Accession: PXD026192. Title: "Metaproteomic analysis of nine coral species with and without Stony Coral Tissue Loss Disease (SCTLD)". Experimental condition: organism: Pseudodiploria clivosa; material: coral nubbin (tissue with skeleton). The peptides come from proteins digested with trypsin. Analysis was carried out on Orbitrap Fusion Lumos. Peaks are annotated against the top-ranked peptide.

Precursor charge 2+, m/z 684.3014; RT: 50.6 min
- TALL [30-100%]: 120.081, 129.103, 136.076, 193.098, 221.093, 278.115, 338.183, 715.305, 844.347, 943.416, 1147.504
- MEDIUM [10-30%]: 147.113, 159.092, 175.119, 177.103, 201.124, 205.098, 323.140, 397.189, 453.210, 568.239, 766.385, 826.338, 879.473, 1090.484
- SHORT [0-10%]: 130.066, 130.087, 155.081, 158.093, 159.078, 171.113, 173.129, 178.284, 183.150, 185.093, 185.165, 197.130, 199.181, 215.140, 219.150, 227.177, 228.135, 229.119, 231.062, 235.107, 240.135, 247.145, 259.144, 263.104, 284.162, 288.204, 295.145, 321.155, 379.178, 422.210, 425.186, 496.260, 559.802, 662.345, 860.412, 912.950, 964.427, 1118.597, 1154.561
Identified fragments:
- 175.12: y1
- 338.18: y2
- 453.21: y3
- 568.24: y4
- 715.31: y5
- 844.35: y6
- 943.42: y7
- 1090.48: y8
- 1147.50: y9
- 221.09: b2
- 278.12: b3
- 425.19: b4
- 158.09: y1-NH3
- 321.16: y2-NH3
- 826.34: y6-H2O
- 193.10: a2
- 397.19: a4
- 177.10: int(GF-CO)
- 201.12: int(VE-CO)
- 205.10: int(GF)
- 219.15: int(FV-CO)
- 229.12: int(VE)
- 231.06: int(DD)
- 235.11: int(FD-CO)
- 247.15: int(FV)
- 263.10: int(FD)
- 120.08: imm(F)
- 136.08: imm(Y)
Suggested sequence: GYGFVEFDDYR
Conf.: 99%
Next best: nothing close
Formula: C64H82N14O20
Calculated monoisotopic mass: 1366.5830 Da
Share of listed intensity explained: 74%
Measured neutral mass: 1366.588 Da